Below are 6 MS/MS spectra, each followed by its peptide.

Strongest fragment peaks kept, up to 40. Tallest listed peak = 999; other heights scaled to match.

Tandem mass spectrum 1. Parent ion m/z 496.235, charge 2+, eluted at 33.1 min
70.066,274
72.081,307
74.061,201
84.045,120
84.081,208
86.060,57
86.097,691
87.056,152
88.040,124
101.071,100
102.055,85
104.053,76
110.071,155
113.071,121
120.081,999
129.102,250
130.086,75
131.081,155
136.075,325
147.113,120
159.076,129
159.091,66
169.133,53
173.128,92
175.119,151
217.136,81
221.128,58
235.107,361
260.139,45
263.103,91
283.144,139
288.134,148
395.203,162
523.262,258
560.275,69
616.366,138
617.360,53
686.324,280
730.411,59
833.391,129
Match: GTFYQGYR
Posterior probability: 99%
Elemental formula: C46H62N12O13 | Monoisotopic mass: 990.4559 Da | Cleavages seen: 5 of 7
Labelled peaks:
175.119 y1
395.203 y3
523.262 y4
686.324 y5
833.391 y6
159.076 b2
288.134 b3-H2O
131.081 a2
74.061 imm(T)
84.045 imm(Q-NH3)
101.071 imm(Q)
120.081 imm(F)
136.075 imm(Y)

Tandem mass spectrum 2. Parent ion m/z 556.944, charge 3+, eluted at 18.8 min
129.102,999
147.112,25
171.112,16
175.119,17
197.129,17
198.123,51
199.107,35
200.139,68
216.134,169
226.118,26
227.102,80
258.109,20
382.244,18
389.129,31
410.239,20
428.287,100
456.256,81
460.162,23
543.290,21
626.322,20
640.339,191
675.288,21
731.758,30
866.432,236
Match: SKSDGEAKPEPSPSPR
Posterior probability: 99%
Elemental formula: C69H113N21O27 | Monoisotopic mass: 1667.8115 Da | Cleavages seen: 8 of 15
Labelled peaks:
175.119 y1
456.256 y4
543.290 y5
640.339 y6
866.432 y8
626.322 y12++
216.134 b2
675.288 b7
198.123 b2-H2O
199.107 b2-NH3
258.109 int GEA
389.129 int SDGE

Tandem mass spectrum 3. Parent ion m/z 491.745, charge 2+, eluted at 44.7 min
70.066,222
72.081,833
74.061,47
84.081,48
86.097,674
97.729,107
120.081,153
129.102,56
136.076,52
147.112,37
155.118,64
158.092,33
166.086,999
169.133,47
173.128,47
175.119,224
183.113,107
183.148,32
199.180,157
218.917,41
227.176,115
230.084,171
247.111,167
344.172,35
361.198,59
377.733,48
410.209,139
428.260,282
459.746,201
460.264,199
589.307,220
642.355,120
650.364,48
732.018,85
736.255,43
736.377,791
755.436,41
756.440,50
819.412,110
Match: VM[Oxidation]FEVWR
Posterior probability: 99%
Elemental formula: C46H67N11O11S | Monoisotopic mass: 981.4742 Da | Cleavages seen: 5 of 6
Labelled peaks:
175.119 y1
361.198 y2
460.264 y3
589.307 y4
736.377 y5
247.111 b2
158.092 y1-NH3
344.172 y2-NH3
819.412 y6-CH4SO
183.113 b2-CH4SO
459.746 precursor-CH4SO++
72.081 imm(V)
120.081 imm(F)

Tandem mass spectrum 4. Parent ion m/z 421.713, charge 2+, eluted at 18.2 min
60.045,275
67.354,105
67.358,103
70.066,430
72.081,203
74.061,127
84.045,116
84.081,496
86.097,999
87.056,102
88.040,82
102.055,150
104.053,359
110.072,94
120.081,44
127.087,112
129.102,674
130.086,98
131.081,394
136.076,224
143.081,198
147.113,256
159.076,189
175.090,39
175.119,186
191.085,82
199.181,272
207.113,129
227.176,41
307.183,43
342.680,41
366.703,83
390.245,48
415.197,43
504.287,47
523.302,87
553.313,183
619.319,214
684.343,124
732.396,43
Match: SAMYSRK
Posterior probability: 98%
Elemental formula: C35H59N11O11S | Monoisotopic mass: 841.4116 Da | Cleavages seen: 4 of 6
Labelled peaks:
147.113 y1
390.245 y3
553.313 y4
684.343 y5
342.680 y5++
159.076 b2
129.102 y1-H2O
130.086 y1-NH3
60.045 a1
131.081 a2
84.081 imm(K-NH3)
104.053 imm(M)
136.076 imm(Y)

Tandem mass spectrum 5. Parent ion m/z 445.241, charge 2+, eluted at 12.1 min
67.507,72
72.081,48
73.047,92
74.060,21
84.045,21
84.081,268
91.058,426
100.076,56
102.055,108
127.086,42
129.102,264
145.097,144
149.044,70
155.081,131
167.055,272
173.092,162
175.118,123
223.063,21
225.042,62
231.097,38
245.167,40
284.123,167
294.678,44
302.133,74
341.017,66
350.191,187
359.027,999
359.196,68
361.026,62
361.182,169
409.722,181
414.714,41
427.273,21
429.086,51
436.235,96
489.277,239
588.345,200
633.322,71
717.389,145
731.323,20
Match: ATEVKGER
Posterior probability: 99%
Elemental formula: C36H64N12O14 | Monoisotopic mass: 888.4665 Da | Cleavages seen: 6 of 7
Labelled peaks:
175.118 y1
361.182 y3
489.277 y4
588.345 y5
294.678 y5++
717.389 y6
359.196 y6++
409.722 y7++
173.092 b2
302.133 b3
350.191 y6-H2O++
155.081 b2-H2O
284.123 b3-H2O
145.097 a2
436.235 precursor-H2O++
231.097 int TE
72.081 imm(V)
74.060 imm(T)
84.045 imm(E-H2O)
84.081 imm(K-NH3)
102.055 imm(E)

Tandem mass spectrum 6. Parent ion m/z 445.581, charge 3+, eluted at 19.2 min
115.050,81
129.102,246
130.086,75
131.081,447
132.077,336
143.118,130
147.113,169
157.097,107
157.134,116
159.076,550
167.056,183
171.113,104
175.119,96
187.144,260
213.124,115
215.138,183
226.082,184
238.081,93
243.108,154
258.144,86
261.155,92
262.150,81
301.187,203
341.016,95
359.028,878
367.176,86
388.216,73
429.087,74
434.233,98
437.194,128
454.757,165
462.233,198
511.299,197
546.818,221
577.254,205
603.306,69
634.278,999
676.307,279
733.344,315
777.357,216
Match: NQALGTHRPVNK
Posterior probability: 90%
Elemental formula: C56H95N21O17 | Monoisotopic mass: 1333.7215 Da | Cleavages seen: 5 of 11
Labelled peaks:
147.113 y1
261.155 y2
131.081 y2++
454.757 y8++
511.299 y9++
546.818 y10++
243.108 b2
129.102 y1-H2O
130.086 y1-NH3
226.082 b2-NH3

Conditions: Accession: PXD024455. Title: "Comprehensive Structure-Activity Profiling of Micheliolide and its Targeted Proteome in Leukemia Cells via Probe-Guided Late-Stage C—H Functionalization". Sample origin: Homo sapiens. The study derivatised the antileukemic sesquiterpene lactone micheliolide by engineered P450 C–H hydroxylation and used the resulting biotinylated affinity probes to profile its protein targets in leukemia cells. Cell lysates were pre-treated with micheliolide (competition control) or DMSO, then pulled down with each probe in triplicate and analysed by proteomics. The protein sample was treated with trypsin for digestion. Instrument used: Q Exactive Plus. Fragmentation used: HCD.